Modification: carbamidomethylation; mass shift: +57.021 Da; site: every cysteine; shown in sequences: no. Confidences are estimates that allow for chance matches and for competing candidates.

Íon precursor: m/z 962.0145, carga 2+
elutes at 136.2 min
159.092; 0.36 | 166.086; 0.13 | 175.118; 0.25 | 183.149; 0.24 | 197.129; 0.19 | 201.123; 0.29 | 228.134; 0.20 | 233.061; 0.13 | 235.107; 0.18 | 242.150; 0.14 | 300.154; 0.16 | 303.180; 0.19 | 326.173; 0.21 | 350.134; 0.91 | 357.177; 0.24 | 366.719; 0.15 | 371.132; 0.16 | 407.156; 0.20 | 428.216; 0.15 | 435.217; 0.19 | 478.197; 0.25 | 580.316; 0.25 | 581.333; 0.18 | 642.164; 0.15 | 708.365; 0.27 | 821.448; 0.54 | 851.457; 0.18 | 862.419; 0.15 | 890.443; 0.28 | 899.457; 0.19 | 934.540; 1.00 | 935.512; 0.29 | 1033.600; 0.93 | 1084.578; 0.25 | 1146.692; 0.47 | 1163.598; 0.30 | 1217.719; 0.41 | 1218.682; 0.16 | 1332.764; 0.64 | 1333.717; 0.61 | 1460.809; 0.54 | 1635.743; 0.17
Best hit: YADLQDALVILQLYER (confidence 0.99)
Monoisotopic mass: 1922.0149 Da | Mass error: -0.3 ppm | Intensity explained: 47%
Matched peaks:
159.092; 0.36 <none> | 166.086; 0.13 <none> | 175.118; 0.25 <y1> | 183.149; 0.24 <none> | 197.129; 0.19 <none> | 201.123; 0.29 <none> | 228.134; 0.20 <none> | 233.061; 0.13 <none> | 235.107; 0.18 <b2> | 242.150; 0.14 <int(LQ)> | 300.154; 0.16 <int(ADL)> | 303.180; 0.19 <none> | 326.173; 0.21 <none> | 350.134; 0.91 <b3> | 357.177; 0.24 <int(DLQ)> | 366.719; 0.15 <none> | 371.132; 0.16 <none> | 407.156; 0.20 <none> | 428.216; 0.15 <none> | 435.217; 0.19 <none> | 478.197; 0.25 <none> | 580.316; 0.25 <none> | 581.333; 0.18 <none> | 642.164; 0.15 <none> | 708.365; 0.27 <y5> | 821.448; 0.54 <y6> | 851.457; 0.18 <none> | 862.419; 0.15 <none> | 890.443; 0.28 <none> | 899.457; 0.19 <none> | 934.540; 1.00 <y7> | 935.512; 0.29 <none> | 1033.600; 0.93 <y8> | 1084.578; 0.25 <none> | 1146.692; 0.47 <y9> | 1163.598; 0.30 <none> | 1217.719; 0.41 <y10> | 1218.682; 0.16 <none> | 1332.764; 0.64 <none> | 1333.717; 0.61 <none> | 1460.809; 0.54 <y12> | 1635.743; 0.17 <none>

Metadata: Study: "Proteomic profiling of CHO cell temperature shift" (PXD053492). Species of origin: Cricetulus griseus. Sample details: strain: CHO-K1 (monoclonal antibody producing); material: cells; medium: SFM-II; treatment: temperature shift to 31 °C. Peptides were produced with trypsin as the protease. Peptides were fragmented with HCD and the spectra were recorded on Orbitrap Eclipse.